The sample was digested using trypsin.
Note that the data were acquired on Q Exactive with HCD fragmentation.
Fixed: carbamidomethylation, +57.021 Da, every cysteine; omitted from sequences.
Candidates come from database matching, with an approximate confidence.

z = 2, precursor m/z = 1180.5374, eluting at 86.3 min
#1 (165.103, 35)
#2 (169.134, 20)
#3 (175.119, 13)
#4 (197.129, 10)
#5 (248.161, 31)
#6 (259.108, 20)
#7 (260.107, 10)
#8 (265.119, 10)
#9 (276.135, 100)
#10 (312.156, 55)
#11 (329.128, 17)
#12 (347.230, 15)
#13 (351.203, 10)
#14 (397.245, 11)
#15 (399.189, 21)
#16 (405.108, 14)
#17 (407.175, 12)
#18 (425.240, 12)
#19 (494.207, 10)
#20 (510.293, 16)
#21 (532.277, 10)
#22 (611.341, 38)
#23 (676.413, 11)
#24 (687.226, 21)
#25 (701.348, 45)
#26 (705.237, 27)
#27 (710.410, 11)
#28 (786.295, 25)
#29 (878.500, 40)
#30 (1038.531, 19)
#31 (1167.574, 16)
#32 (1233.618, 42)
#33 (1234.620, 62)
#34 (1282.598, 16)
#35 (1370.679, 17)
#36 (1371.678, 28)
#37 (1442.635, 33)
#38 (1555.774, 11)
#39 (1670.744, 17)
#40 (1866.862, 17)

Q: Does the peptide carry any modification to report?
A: No, none to report.

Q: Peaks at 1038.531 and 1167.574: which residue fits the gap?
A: That is a gap of 129.043, so it matches glutamate (E) (residue mass 129.043).

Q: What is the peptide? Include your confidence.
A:
#1 FQMSPVDICDECPAVTYVTK | 0.99

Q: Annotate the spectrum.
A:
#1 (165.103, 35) [?]
#2 (169.134, 20) [PV-CO internal]
#3 (175.119, 13) [?]
#4 (197.129, 10) [PV internal]
#5 (248.161, 31) [y2]
#6 (259.108, 20) [b2-NH3]
#7 (260.107, 10) [QM internal]
#8 (265.119, 10) [TY internal]
#9 (276.135, 100) [b2]
#10 (312.156, 55) [PVD internal]
#11 (329.128, 17) [CPA internal]
#12 (347.230, 15) [y3]
#13 (351.203, 10) [?]
#14 (397.245, 11) [?]
#15 (399.189, 21) [SPVD internal]
#16 (405.108, 14) [CDE internal]
#17 (407.175, 12) [b3]
#18 (425.240, 12) [PVDI internal]
#19 (494.207, 10) [b4]
#20 (510.293, 16) [y4]
#21 (532.277, 10) [PAVTY internal]
#22 (611.341, 38) [y5]
#23 (676.413, 11) [?]
#24 (687.226, 21) [?]
#25 (701.348, 45) [?]
#26 (705.237, 27) [?]
#27 (710.410, 11) [y6]
#28 (786.295, 25) [?]
#29 (878.500, 40) [y8]
#30 (1038.531, 19) [y9]
#31 (1167.574, 16) [y10]
#32 (1233.618, 42) [?]
#33 (1234.620, 62) [?]
#34 (1282.598, 16) [y11]
#35 (1370.679, 17) [?]
#36 (1371.678, 28) [?]
#37 (1442.635, 33) [y12]
#38 (1555.774, 11) [?]
#39 (1670.744, 17) [y14]
#40 (1866.862, 17) [y16]